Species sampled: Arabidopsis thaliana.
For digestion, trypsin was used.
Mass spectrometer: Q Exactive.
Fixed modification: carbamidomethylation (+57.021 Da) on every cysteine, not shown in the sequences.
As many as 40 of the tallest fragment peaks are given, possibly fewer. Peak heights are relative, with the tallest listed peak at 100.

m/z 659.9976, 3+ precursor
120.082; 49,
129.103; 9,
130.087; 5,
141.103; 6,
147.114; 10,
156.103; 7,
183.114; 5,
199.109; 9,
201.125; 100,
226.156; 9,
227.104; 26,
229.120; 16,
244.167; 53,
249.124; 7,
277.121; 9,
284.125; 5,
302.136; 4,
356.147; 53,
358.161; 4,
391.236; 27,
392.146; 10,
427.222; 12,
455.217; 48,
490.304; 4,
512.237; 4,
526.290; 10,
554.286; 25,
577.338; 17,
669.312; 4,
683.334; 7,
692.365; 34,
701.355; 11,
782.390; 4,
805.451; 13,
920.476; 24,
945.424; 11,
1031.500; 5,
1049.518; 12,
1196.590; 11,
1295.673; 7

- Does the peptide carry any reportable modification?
  Negative.

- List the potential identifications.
  - DIPEEVVFEDLDSVFPK (95%)

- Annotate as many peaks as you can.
  147.114 y1, 244.167 y2, 391.236 y3, 490.304 y4, 577.338 y5, 692.365 y6, 805.451 y7, 920.476 y8, 1049.518 y9, 1196.590 y10, 1295.673 y11, 229.120 b2, 455.217 b4, 683.334 b6, 782.390 b7, 129.103 y1-H2O, 130.087 y1-NH3, 226.156 y2-H2O, 1031.500 y9-H2O, 201.125 a2, 427.222 a4, 199.109 PE-CO internal, 227.104 PE internal, 249.124 FE-CO internal, 277.121 FE internal, 284.125 DSV-H2O internal, 302.136 DSV internal, 356.147 PEE internal, 358.161 EEV internal, 392.146 FED internal, 554.286 PEEVV internal, 701.355 PEEVVF internal, 120.082 imm. F

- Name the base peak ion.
  That's a2 at m/z 201.125, in other words the first 2 residues (DI), charge 1+, minus CO.

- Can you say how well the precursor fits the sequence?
  Error in ppm: +4.6 (calculated m/z 659.9946).

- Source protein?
  Flavonol-3-O-rhamnosyltransferase (UGT78D1, Q9S9P6), residues 184 to 200; number of other genes with the same peptide: 3.